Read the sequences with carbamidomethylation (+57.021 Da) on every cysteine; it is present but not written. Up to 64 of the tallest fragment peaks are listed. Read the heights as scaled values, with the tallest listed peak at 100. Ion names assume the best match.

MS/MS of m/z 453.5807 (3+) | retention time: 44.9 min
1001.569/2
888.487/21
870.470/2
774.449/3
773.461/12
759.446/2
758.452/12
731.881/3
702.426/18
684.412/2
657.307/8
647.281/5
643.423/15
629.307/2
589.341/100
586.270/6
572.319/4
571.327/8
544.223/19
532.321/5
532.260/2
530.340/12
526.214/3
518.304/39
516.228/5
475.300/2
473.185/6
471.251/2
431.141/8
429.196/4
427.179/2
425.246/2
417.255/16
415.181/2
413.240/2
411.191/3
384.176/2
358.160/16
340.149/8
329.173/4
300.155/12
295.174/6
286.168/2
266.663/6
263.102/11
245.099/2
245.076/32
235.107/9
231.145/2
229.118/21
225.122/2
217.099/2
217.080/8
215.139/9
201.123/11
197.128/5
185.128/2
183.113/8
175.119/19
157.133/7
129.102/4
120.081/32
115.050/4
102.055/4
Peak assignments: y1 +R at 175.119, y2 +K[+114.0429] at 417.255, y3 +T at 518.304, y4 +A at 589.341, y4++ at 295.174, y5 +I at 702.426, y6 +A at 773.461, y7 +D at 888.487, y8 +I at 1001.569, b2 +ID at 229.118, b3 +E at 358.160, b5 +ID at 586.270, b6 +A at 657.307, y4-H2O at 571.327, y4-NH3 at 572.319, y4-H2O++ at 286.168, y5-H2O at 684.412, y7-H2O at 870.470, b3-H2O at 340.149, a2 at 201.123, int AI-CO at 157.133, int AI at 185.128, int DE-CO at 217.080, int DE at 245.076, int IDA at 300.155, int IDAI at 413.240, int EIDA at 429.196, int DEID at 473.185, immonium E at 102.055
Peptide call: IDEIDAIATK[+114.0429]R (confidence 0.99)
Elemental formula: C57H99N17O21
Calculated mass: 1357.7201 Da
Precursor mass error: +0.1 ppm
Matched intensity: 66%
Cleavages seen: 9 of 10
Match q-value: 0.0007
Residues the ladder does not order: I1-D2

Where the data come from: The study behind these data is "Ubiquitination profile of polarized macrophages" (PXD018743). The material is from Mus musculus. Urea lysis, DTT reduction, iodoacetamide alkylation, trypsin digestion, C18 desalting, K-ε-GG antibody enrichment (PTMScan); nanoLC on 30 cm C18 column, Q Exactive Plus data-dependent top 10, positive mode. Sample details: material: macrophages; treatment: lipopolysaccharide; extract: K-ε-GG ubiquitin remnant peptide enrichment. Proteolysis was carried out with trypsin. Fragmented using HCD.